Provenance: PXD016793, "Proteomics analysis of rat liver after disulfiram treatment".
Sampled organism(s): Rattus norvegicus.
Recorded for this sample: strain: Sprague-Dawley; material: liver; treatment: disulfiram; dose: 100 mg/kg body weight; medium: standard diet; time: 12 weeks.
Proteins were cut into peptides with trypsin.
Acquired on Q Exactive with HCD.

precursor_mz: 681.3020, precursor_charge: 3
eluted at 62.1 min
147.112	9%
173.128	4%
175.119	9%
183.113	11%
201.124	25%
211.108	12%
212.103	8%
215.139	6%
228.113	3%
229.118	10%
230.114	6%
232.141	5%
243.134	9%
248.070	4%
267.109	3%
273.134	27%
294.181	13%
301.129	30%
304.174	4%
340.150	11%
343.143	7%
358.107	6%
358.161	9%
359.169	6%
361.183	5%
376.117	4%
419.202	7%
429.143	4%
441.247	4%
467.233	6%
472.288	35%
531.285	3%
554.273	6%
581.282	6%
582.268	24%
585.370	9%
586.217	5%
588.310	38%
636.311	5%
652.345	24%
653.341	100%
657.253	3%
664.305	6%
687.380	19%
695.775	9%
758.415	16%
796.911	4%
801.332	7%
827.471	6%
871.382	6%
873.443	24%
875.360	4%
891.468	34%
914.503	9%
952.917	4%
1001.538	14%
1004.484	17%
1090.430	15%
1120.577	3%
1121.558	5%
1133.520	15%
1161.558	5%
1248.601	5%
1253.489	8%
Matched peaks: 147.112 = y1+, 273.134 = a2+, 294.181 = y2+, 301.129 = b2+, 441.247 = y3+, 652.345 = y5+, 695.775 = b12++, 801.332 = b14++, 871.382 = y15++, 875.360 = b8+, 952.917 = y16++
Candidate: HYSEAATDREDDPNFFK (probable)
Modifications: none
Formula: C89H124N24O32
Explained intensity: 18%
Species: Rattus norvegicus
Likely interfering peptide: ISC[Carbamidomethyl]SSNQLPTVR [z=2] - 175.119 = y1+, 201.124 = b2+, 472.288 = y4+, 585.370 = y5+, 827.471 = y7+, 914.503 = y8+, 1001.538 = y9+, 1161.558 = y10+, 1248.601 = y11+